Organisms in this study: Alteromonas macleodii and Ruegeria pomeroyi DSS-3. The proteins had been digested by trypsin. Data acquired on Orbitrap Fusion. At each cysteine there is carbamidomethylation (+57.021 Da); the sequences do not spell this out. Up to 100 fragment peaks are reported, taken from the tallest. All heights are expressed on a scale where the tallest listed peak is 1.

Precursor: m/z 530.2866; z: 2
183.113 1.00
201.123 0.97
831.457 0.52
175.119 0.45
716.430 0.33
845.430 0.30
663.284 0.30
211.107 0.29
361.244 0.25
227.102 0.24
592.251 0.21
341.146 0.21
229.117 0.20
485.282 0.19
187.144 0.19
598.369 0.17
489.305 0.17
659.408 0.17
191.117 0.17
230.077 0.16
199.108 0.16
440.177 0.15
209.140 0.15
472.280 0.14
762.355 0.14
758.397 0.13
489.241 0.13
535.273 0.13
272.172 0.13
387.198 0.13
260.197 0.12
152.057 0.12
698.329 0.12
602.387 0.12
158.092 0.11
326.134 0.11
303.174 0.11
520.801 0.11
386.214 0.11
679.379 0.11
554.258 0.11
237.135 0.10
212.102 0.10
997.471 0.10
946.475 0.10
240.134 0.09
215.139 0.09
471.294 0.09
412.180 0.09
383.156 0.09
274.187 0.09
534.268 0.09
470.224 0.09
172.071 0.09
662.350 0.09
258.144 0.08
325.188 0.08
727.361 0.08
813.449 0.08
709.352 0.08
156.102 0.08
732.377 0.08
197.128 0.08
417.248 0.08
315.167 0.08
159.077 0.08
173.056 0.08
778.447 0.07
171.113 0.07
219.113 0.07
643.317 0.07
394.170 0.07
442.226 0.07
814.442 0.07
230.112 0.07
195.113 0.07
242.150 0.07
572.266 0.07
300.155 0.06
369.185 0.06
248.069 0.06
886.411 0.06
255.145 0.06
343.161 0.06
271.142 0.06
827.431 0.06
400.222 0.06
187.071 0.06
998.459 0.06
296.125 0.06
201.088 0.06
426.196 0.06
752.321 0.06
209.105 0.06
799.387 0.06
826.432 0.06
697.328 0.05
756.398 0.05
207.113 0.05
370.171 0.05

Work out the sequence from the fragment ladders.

The precursor, m/z 530.2866 with charge state 2+, has neutral mass 1058.559 Da.

y series from the C-terminal end, starting value H2O + H+ (19.018):
y1 175.119: +156.101 = R
y2 272.172: +97.053 = P
y3 386.214: +114.042 = N
y4 485.282: +99.068 = V
y5 598.369: +113.087 = L/I
y6 758.397: +160.028 = C(+57.02)
y7 845.430: +87.033 = S
y8 946.475: +101.045 = T
Gap between the last y ion and the whole peptide (MH+): 113.09 = L/I

The peptide matched here is LTSCLVNPR; its mass is calculated as 1058.554 Da. These steps cannot tell L from I.

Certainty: 99%
Fragment assignments: y1-17 = 158.092; y1 = 175.119; a2 = 187.144; b2-18 = 197.128; b2 = 215.139; y2-17 = 255.145; y2 = 272.172; y3-17 = 369.185; y3 = 386.214; y4 = 485.282; y5 = 598.369; y6 = 758.397; y7 = 845.430; y8 = 946.475
Further peaks fit a co-eluting peptide: EVDGGLQTIK, 2+, precursor 530.29. Ions: b2 = 229.117; y2 = 260.197; y3 = 361.244; y4 = 489.305; y5 = 602.387; y6 = 659.408; y7 = 716.430; y8 = 831.457